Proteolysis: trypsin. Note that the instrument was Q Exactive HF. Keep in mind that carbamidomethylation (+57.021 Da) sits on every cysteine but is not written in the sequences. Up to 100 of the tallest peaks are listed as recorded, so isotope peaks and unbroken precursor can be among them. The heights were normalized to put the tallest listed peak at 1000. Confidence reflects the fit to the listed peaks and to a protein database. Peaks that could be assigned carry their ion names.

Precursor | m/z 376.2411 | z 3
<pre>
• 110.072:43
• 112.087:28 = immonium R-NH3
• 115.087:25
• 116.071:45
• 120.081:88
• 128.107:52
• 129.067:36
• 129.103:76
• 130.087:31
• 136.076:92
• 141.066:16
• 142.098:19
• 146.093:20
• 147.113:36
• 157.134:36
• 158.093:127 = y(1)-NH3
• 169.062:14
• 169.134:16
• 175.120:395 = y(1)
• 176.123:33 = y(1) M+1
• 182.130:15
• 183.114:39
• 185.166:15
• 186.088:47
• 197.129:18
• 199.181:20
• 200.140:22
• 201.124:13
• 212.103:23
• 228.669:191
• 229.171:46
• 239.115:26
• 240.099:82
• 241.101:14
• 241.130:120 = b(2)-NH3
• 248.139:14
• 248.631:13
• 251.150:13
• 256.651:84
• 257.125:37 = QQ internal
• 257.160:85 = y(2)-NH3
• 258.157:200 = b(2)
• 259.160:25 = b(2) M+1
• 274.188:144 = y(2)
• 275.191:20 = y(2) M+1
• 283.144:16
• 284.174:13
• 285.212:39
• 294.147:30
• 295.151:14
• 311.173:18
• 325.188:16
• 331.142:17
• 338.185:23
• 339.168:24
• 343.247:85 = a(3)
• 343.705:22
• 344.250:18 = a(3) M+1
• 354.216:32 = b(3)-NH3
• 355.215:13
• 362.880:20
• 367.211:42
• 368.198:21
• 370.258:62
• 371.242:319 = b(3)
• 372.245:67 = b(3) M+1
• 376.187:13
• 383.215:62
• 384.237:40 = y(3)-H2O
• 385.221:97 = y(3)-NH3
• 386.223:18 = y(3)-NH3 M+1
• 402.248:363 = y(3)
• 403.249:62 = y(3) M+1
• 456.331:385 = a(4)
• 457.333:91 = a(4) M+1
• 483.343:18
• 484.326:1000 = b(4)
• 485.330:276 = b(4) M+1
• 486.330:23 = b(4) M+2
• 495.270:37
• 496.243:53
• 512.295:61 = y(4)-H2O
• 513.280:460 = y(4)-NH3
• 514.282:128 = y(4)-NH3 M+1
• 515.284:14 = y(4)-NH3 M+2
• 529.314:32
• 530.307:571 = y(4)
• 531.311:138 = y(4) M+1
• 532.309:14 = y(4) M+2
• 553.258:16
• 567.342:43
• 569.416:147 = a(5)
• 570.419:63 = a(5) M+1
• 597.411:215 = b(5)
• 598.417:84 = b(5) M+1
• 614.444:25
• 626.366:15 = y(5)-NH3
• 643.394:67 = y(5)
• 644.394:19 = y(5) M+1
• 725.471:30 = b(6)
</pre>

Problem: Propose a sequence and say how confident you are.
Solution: TRLLIQQVR
Estimated confidence: almost certain, 99%
Other possibilities: none found